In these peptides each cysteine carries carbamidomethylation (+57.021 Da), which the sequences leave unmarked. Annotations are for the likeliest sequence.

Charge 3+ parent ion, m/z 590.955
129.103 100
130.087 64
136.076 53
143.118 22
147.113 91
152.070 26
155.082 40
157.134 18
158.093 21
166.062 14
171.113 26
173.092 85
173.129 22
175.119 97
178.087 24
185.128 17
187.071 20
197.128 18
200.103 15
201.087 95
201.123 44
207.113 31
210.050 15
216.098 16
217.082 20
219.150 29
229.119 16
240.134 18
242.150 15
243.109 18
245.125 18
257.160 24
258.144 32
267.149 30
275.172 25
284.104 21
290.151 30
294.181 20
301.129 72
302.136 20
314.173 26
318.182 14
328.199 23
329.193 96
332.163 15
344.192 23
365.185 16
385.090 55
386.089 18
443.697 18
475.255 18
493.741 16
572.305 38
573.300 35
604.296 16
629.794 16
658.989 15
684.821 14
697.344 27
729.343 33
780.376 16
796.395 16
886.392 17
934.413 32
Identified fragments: 147.113 (y1), 365.185 (y3), 493.741 (y9²⁺), 629.794 (y12²⁺), 729.343 (y14²⁺), 201.087 (b2), 314.173 (b3), 129.103 (y1-H2O), 130.087 (y1-NH3), 684.821 (y13-H2O²⁺), 697.344 (y14-CH4SO²⁺), 173.092 (a2), 243.109 (int. GQG)
Matches:
#1 AELAQNASHGQGIEAM(+15.99)K (prob. 0.90)
Matched intensity: 30% | Bond coverage: 6 of 16 | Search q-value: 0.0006 | Species: Caenorhabditis elegans | Observed mass: 1769.843 Da

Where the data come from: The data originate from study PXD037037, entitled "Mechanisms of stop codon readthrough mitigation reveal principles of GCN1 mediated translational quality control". Species listed for the study: Caenorhabditis elegans and Homo sapiens. The protease used was trypsin. Fragmentation was carried out by HCD, with Q Exactive HF as the instrument.